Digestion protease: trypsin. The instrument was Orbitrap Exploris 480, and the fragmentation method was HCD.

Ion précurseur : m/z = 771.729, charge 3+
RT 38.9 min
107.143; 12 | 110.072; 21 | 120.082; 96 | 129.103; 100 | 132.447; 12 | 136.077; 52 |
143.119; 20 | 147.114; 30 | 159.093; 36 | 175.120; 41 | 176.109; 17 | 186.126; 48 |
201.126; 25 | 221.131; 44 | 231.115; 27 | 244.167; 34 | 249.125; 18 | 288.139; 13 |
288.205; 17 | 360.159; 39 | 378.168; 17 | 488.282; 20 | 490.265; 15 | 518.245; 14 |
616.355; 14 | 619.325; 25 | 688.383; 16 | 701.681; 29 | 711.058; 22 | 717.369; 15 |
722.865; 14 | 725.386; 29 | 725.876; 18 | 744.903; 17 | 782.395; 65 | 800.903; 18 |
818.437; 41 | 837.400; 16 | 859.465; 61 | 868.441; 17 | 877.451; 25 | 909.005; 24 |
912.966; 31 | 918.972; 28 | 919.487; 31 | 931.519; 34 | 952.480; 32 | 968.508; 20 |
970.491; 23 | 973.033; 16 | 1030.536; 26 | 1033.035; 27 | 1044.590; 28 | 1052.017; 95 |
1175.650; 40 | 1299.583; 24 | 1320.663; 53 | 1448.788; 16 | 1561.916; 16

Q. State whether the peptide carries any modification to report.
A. No modification to report.

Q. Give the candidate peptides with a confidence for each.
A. FTEVTTWKGPVDAVYMEALR, secure, 99%

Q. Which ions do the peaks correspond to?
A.
  120.082 immonium F
  782.395 y6
  1320.663 y12
  136.077 immonium Y
  221.131 a2
  175.120 y1
  360.159 b3-18
  159.093 immonium W
  952.480 y8
  918.972 y16^2
  231.115 b2-18
  1033.035 y18^2
  619.325 y5
  968.508 y17^2
  488.282 y4
  249.125 b2
  868.441 y15^2
  378.168 b3
  288.205 y2

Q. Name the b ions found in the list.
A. b2 and b3.

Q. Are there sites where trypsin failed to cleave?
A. 1 in total, after K8.

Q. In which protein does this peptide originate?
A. Aldehyde ferredoxin oxidoreductase (C3Y92_10990, A0A4P6I1Q1, Solidesulfovibrio carbinolicus), residues 551 to 570.